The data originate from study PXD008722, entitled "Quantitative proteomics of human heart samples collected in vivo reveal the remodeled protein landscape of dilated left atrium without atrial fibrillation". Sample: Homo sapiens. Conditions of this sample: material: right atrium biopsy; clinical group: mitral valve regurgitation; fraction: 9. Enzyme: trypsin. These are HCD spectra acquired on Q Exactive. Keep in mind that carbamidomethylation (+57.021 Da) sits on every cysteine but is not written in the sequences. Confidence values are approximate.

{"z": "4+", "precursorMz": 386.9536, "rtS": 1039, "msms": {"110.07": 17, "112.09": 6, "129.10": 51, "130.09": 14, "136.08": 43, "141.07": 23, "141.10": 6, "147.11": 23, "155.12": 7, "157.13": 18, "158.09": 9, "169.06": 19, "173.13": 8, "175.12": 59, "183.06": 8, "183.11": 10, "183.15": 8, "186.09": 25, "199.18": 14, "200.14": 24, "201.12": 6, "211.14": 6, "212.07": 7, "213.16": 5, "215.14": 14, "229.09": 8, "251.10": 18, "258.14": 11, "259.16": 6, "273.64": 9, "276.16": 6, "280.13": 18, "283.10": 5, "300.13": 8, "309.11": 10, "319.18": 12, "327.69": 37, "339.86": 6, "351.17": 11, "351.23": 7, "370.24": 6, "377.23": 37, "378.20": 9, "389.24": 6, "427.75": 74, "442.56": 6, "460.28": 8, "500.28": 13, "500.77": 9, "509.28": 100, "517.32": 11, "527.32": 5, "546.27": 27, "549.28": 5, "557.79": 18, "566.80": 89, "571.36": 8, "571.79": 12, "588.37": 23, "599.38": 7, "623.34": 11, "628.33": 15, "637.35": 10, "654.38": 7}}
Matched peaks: y1 +R at 175.12; y4 +SVR at 517.32; y4^2 at 259.16; y5 +H at 654.38; y5^2 at 327.69; y6^2 +V at 377.23; y7^2 +T at 427.75; y8^2 +Y at 509.28; y8^3 at 339.86; y9^2 +D at 566.80; y9^3 at 378.20; y10^2 +I at 623.34; b2 +AN at 186.09; b3 +N at 300.13; y5-17 at 637.35; y5-17^2 at 319.18; y8-18^2 at 500.28; y8-17^2 at 500.77; y9-18^2 at 557.79; b2-17 at 169.06; b3-17 at 283.10; a2 at 158.09; internal TV-28 at 173.13; internal TV-18 at 183.11; internal TV at 201.12; internal NN at 229.09; immonium H at 110.07; immonium R-17 at 112.09; immonium Y at 136.08
Assignment: ANNIDYTVHSVRR [confident]
Modified residues: none
Formula: C65H105N23O21
Calculated mass: 1543.7855 Da
Error: -0.2 ppm
Matched intensity: 60%
Protein: Tripeptidyl-peptidase 2 (TPP2, P29144)